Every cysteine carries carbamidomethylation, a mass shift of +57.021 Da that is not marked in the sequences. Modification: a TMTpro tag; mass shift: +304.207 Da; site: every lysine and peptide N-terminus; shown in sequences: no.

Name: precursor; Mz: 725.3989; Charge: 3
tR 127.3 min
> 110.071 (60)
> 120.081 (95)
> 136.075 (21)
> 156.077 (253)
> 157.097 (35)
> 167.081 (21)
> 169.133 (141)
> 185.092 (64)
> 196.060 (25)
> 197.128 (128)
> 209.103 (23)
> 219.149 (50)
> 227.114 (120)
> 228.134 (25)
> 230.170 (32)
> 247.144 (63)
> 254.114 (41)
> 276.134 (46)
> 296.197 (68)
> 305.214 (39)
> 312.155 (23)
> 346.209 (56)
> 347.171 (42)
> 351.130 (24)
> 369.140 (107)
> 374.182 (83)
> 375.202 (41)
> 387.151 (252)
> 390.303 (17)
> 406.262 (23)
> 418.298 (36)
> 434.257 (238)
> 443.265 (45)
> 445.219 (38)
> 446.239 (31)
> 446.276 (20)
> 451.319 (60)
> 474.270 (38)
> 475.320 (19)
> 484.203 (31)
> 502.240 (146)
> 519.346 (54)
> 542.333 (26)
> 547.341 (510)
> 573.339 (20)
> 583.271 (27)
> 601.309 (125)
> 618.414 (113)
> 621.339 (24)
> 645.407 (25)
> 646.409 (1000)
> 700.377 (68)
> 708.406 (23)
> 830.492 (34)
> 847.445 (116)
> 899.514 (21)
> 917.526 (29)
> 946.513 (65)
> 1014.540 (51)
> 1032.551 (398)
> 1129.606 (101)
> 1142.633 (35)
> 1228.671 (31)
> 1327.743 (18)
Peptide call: ELVPSSDPVVFVVGAFAH
Estimated confidence: confident
Other contenders: none close
Mods: only the fixed ones
Chemical formula: C96[13C]7H157N21[15N]2O28
Theoretical neutral mass: 2173.1744 Da
Precursor error: +0.2 ppm
Intensity explained: 90%
Backbone bonds with an ion: 16 of 17
Source protein: Ribosomal RNA small subunit methyltransferase NEP1 (Emg1, O35130)
Protein positions: 188-205
Measured neutral mass: 2173.175 Da
Specificity: one end was not made by the enzyme
Residues whose order the peaks leave open: P4-S5
Assignments:
> 110.071 (60) = H immonium
> 120.081 (95) = F immonium
> 136.075 (21) = ?
> 156.077 (253) = y1
> 157.097 (35) = VG internal
> 167.081 (21) = PS-H2O internal
> 169.133 (141) = VP-CO internal
> 185.092 (64) = PS internal
> 196.060 (25) = ?
> 197.128 (128) = VP internal
> 209.103 (23) = y2-H2O
> 219.149 (50) = VF-CO internal
> 227.114 (120) = y2
> 228.134 (25) = VGA internal
> 230.170 (32) = ?
> 247.144 (63) = VF internal
> 254.114 (41) = ?
> 276.134 (46) = GAF internal
> 296.197 (68) = PVV internal
> 305.214 (39) = intact tag
> 312.155 (23) = DPV internal
> 346.209 (56) = VVF internal
> 347.171 (42) = GAFA internal
> 351.130 (24) = ?
> 369.140 (107) = ?
> 374.182 (83) = y3
> 375.202 (41) = VGAF internal
> 387.151 (252) = PSSD internal
> 390.303 (17) = ?
> 406.262 (23) = a1
> 418.298 (36) = ?
> 434.257 (238) = b1
> 443.265 (45) = PVVF internal
> 445.219 (38) = y4
> 446.239 (31) = ?
> 446.276 (20) = ?
> 451.319 (60) = ?
> 474.270 (38) = ?
> 475.320 (19) = ?
> 484.203 (31) = PSSDP internal
> 502.240 (146) = y5
> 519.346 (54) = a2
> 542.333 (26) = PVVFV internal
> 547.341 (510) = b2
> 573.339 (20) = ?
> 583.271 (27) = PSSDPV internal
> 601.309 (125) = y6
> 618.414 (113) = a3
> 621.339 (24) = ?
> 645.407 (25) = ?
> 646.409 (1000) = b3
> 700.377 (68) = y7
> 708.406 (23) = ?
> 830.492 (34) = b5
> 847.445 (116) = y8
> 899.514 (21) = b6-H2O
> 917.526 (29) = b6
> 946.513 (65) = y9
> 1014.540 (51) = b7-H2O
> 1032.551 (398) = b7
> 1129.606 (101) = b8
> 1142.633 (35) = y11
> 1228.671 (31) = b9
> 1327.743 (18) = b10

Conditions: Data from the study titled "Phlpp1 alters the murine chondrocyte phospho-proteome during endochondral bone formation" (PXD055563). The specimen is from Mus musculus. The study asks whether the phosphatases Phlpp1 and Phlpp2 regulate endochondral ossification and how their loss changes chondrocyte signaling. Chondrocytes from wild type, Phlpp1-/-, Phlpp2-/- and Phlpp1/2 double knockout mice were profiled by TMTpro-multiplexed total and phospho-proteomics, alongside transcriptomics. Conditions of this sample: material: chondrocytes; extract: total protein (unenriched); fraction: 10. The digest was prepared with trypsin. Data acquired on Orbitrap Fusion Lumos.